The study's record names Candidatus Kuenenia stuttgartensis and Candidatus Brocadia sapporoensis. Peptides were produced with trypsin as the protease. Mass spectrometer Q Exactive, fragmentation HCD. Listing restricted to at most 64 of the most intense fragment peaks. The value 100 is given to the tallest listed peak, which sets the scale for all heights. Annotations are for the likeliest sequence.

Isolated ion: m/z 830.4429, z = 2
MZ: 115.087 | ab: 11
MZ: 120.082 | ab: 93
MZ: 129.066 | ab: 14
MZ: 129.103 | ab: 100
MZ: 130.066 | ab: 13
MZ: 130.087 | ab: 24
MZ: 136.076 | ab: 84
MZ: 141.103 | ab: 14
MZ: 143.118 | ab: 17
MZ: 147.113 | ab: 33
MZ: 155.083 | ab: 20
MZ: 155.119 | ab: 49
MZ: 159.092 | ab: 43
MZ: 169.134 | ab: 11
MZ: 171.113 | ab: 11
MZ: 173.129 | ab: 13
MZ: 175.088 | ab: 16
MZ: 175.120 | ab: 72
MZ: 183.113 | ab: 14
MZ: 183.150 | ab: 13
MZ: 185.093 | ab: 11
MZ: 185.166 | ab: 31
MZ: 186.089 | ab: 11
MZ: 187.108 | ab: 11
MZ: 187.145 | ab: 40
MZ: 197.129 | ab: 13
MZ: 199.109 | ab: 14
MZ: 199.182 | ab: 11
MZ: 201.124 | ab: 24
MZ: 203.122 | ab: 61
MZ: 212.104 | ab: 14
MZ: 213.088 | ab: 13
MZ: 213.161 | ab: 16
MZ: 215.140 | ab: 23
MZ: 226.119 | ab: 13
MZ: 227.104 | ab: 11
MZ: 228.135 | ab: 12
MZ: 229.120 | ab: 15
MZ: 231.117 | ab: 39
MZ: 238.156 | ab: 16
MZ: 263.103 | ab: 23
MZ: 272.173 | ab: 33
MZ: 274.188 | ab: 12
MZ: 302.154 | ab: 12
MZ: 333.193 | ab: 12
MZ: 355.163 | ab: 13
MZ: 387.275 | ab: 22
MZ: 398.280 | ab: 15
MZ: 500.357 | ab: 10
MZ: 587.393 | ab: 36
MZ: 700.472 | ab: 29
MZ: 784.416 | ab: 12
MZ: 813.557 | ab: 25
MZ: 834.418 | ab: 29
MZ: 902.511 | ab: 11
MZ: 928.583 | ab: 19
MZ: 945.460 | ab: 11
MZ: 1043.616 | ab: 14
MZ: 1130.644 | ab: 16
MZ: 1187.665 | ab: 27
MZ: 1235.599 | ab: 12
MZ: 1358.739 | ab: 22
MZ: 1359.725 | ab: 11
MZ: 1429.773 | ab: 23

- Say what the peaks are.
  y1+ = 175.120 | y2+ = 274.188 | y3+ = 387.275 | y4+ = 500.357 | y5+ = 587.393 | y6+ = 700.472 | y7+ = 813.557 | y8+ = 928.583 | y9+ = 1043.616 | y10+ = 1130.644 | y11+ = 1187.665 | y13+ = 1358.739 | y14+ = 1429.773 | b2+ = 231.117 | b3+ = 302.154 | a2+ = 203.122

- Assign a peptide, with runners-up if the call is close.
  VMAGNGSDDLLSIIVR (near certain, 99%)

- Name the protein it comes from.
  Histidinol-phosphate aminotransferase (hisC, A0A2C9CC12, Kuenenia stuttgartiensis), residues 79 to 94.